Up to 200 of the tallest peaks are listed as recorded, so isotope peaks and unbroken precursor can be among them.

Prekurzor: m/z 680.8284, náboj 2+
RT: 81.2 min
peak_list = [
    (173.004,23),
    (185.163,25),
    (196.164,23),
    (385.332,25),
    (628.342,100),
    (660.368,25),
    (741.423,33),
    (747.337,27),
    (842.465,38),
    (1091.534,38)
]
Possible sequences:
1. MSNDATLPLNER [0.90]
Modifications: none | Molecular formula: C55H93N17O21S | Precursor mass error: -2.2 ppm | Share of listed intensity explained: 48% | Cleavages seen: 3 of 11 | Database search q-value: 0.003 | Protein: Mitochondrial carrier protein (THAPSDRAFT_20731, B8BQD1) | Position in protein: 137-148 | Neutral mass: 1359.642 Da
Fragment annotation: y5 at 628.342 | y6 at 741.423 | y7 at 842.465

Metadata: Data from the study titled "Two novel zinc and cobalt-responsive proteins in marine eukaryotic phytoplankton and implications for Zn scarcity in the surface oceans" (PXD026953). Sample details: organism: Thalassiosira pseudonana; strain: CCMP1335; material: whole cells; treatment: zinc added (no cobalt); time: log phase; medium: EDTA-buffered trace metal seawater medium. Proteins were digested with trypsin. Source instrument: Q Exactive.